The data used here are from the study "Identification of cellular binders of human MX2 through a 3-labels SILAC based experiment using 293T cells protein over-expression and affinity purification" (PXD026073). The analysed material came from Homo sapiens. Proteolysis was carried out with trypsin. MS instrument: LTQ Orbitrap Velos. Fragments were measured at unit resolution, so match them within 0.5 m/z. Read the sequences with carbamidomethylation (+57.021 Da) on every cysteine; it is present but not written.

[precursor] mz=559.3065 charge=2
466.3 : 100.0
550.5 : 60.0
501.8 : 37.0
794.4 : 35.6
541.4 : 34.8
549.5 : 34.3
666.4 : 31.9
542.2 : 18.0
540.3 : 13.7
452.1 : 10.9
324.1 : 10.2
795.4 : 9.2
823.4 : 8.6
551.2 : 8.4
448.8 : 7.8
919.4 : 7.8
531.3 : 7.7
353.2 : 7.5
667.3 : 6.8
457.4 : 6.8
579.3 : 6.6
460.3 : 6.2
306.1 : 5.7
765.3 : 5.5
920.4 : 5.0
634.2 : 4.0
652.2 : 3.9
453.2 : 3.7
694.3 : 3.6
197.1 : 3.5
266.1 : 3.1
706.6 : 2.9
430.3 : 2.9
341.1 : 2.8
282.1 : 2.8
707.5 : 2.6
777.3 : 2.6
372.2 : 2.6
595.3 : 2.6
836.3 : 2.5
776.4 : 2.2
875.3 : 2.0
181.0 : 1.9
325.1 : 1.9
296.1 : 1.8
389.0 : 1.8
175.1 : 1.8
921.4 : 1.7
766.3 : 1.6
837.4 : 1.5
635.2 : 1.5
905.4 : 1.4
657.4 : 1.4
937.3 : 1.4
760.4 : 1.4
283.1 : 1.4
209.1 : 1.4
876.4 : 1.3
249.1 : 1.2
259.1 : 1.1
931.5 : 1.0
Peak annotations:
mz,ion
181.0,y1
282.1,y2
306.1,b3-H2O
324.1,b3
353.2,y3
452.1,b4
453.2,b4 13C
466.3,y4
501.8,y9(2+)
550.5,parent-H2O(2+)
579.3,y5
634.2,b6-H2O
652.2,b6
666.4,y6
667.3,y6 13C
765.3,b7
766.3,b7 13C
776.4,y7-H2O
777.3,y7-NH3
794.4,y7
795.4,y7 13C
836.3,b8
837.4,b8 13C
919.4,b9-H2O
Interpretation: DAHQSLLATR[Label:13C(6)]
Match confidence: 99%
Runners-up: -
PTMs: a heavy SILAC label on R10 | Formula: C40[13C]6H78N16O16 | Calculated mass: 1116.5983 Da | Precursor mass error: +0.1 ppm | Share of listed intensity explained: 64% | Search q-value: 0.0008 | From protein: Pyruvate carboxylase, mitochondrial (PC, P11498) | Location: 572-581 | Organism: Homo sapiens | Order not fixed by the main ion series: A2-H3